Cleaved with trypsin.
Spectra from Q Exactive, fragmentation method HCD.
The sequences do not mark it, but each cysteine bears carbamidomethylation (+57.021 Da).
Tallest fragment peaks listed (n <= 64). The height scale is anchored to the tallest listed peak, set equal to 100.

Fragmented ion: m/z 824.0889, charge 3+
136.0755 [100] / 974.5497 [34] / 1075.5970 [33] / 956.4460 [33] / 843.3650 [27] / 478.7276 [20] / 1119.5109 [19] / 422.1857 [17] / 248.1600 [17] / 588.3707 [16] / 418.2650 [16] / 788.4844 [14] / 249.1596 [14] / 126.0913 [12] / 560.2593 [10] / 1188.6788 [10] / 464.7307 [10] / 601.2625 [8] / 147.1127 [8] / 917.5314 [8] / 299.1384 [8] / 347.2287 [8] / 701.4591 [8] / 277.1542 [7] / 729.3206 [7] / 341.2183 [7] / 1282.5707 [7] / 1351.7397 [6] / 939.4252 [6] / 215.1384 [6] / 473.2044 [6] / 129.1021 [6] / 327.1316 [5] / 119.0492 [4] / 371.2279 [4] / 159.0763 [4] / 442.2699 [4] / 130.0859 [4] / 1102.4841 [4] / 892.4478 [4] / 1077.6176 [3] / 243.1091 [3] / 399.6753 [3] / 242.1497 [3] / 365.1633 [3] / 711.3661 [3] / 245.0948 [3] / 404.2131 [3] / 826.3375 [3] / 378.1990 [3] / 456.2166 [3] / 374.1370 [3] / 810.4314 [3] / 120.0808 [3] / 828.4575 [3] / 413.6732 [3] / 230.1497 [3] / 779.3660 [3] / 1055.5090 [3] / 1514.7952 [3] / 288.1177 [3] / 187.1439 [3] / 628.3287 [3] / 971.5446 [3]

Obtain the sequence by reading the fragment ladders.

A precursor at m/z 824.0889 with charge 3+ means a neutral mass of 2469.245 Da.

Beginning at water plus a proton (19.018), read the y ions from the C-terminus:
y1 147.1127: +128.0949 = K
y2 248.1600: +101.0473 = T
y3 347.2287: +99.0687 = V
y4 418.2650: +71.0363 = A
y? 588.3707: +170.1057 = a gap that fits A + V, or G + L/I (order open)
y? 701.4591: +113.0884 = L/I
y? 788.4844: +87.0253 = S
y? 917.5314: +129.0470 = E
y? 974.5497: +57.0183 = G
y? 1075.5970: +101.0473 = T
y? 1188.6788: +113.0818 = L/I
y? 1351.7397: +163.0609 = Y
y? 1514.7952: +163.0555 = Y
Subtracting the last y ion from MH+: 955.46 = a gap, not read here

b ladder, starting at 1.007 for a proton, read from the N-terminus:
b2 245.0948: +244.0875 = a gap that fits D + E, or M(+15.99) + P (order open)
b3 374.1370: +129.0422 = E
b4 473.2044: +99.0674 = V
b5 601.2625: +128.0581 = Q
b6 729.3206: +128.0581 = Q
b7 843.3650: +114.0444 = N
b8 956.4460: +113.0810 = L/I
b9 1119.5109: +163.0649 = Y
b10 1282.5707: +163.0598 = Y

What the steps support is [gap 244.0875]EVQQNLYYLTGESL[gap 170.1057]AVTK; they leave the rest open. Mass does not tell L from I, so L stands for either.

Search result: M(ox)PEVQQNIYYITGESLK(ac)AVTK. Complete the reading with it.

M(ox)P accounts for the 244.0875 gap (calc. 244.088).
K(ac) accounts for the 170.1057 gap (calc. 170.106).
Whole peptide: calculated 2469.246 Da, measured 2469.245.

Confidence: 0.90
Assignments: 136.0755 (imm. Y), 974.5497 (y9), 1075.5970 (y10), 956.4460 (b8), 843.3650 (b7), 1119.5109 (b9), 248.1600 (y2), 588.3707 (y5), 418.2650 (y4), 788.4844 (y7), 249.1596 (int IY-CO), 126.0913 (imm. K(ac)-NH3), 1188.6788 (y11), 601.2625 (b5), 147.1127 (y1), 917.5314 (y8), 299.1384 (int YY-CO), 347.2287 (y3), 701.4591 (y6), 277.1542 (int IY), 729.3206 (b6), 341.2183 (int K(ac)AV), 1282.5707 (b10), 1351.7397 (y12), 939.4252 (b8-NH3), 215.1384 (int IT), 473.2044 (b4), 129.1021 (y1-H2O), 327.1316 (int YY), 371.2279 (int SLK(ac)), 159.0763 (int TG), 130.0859 (y1-NH3), 1102.4841 (b9-NH3), 892.4478 (b8-CH4SO), 243.1091 (int QN), 242.1497 (int K(ac)A), 245.0948 (b2), 826.3375 (b7-NH3), 378.1990 (int YIT), 374.1370 (b3), 230.1497 (y2-H2O), 779.3660 (b7-CH4SO), 1055.5090 (b9-CH4SO), 1514.7952 (y13), 288.1177 (int TGE), 187.1439 (int IT-CO)